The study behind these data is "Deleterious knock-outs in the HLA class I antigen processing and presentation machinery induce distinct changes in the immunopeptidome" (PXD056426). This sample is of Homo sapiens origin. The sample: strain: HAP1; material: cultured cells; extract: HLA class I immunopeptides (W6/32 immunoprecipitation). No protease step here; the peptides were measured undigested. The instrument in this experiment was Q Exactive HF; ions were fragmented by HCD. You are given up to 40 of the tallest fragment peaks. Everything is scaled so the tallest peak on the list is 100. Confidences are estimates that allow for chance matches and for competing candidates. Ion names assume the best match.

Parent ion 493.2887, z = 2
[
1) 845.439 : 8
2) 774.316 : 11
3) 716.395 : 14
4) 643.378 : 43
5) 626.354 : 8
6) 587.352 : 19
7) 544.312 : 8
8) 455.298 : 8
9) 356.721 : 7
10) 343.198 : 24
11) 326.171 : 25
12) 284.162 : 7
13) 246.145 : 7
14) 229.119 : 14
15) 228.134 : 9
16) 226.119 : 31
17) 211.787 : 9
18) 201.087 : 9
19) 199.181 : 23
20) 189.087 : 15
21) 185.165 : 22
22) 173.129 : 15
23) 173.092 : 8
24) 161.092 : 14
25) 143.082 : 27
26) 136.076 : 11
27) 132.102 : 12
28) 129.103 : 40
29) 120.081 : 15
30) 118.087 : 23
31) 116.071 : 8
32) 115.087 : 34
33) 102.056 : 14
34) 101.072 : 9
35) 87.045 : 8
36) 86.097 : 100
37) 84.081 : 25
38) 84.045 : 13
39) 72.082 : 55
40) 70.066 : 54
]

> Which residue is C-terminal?
V, that is, valine.

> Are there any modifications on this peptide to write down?
None.

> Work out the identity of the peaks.
* 86.097 = immonium L/I
* 72.082 = immonium V
* 70.066 = immonium P
* 643.378 = b6
* 226.119 = int(PQ)
* 326.171 = y3-NH3
* 84.081 = immonium K-NH3
* 343.198 = y3
* 118.087 = y1
* 189.087 = b2
* 229.119 = y2-NH3
* 161.092 = a2
* 84.045 = immonium Q-NH3
* 101.072 = immonium Q
* 228.134 = y2-H2O
* 455.298 = int(LKNV)
* 544.312 = b5
* 626.354 = b6-NH3
* 284.162 = b3-H2O
* 246.145 = y2

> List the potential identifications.
- STLKNVPQV	99%

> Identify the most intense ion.
m/z 86.097 is immonium L/I: the immonium ion of leucine or isoleucine.